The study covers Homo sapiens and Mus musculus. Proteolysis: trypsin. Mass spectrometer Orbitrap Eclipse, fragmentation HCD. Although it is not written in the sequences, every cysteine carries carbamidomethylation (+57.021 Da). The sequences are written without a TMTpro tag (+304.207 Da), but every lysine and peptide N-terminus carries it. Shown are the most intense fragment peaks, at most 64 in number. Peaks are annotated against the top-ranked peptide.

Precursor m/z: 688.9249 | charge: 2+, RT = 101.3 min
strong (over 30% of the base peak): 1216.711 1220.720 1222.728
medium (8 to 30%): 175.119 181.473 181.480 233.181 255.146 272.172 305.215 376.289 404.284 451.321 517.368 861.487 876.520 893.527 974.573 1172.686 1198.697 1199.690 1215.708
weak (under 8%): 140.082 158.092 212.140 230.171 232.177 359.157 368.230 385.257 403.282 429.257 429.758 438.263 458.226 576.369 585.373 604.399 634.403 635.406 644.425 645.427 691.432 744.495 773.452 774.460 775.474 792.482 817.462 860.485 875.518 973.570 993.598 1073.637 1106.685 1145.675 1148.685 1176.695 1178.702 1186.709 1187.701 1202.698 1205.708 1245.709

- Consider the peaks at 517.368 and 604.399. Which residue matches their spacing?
  A residue mass of 87.032, that of serine (S), matches the observed gap of 87.031.

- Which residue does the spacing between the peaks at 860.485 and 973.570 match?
  The match is leucine or isoleucine (L/I): gap 113.085, residue mass 113.084.

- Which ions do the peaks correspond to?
  175.119 [y1] | 272.172 [y2] | 385.257 [y3] | 585.373 [y5] | 773.452 [y7] | 860.485 [y8] | 973.570 [y9] | 404.284 [b1] | 517.368 [b2] | 604.399 [b3] | 691.432 [b4] | 792.482 [b5] | 893.527 [b6] | 158.092 [y1-NH3] | 255.146 [y2-NH3] | 368.230 [y3-NH3] | 875.518 [b6-H2O] | 376.289 [a1] | 305.215 [intact tag]

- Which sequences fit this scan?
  {"VLSSTTVLPR": 0.99}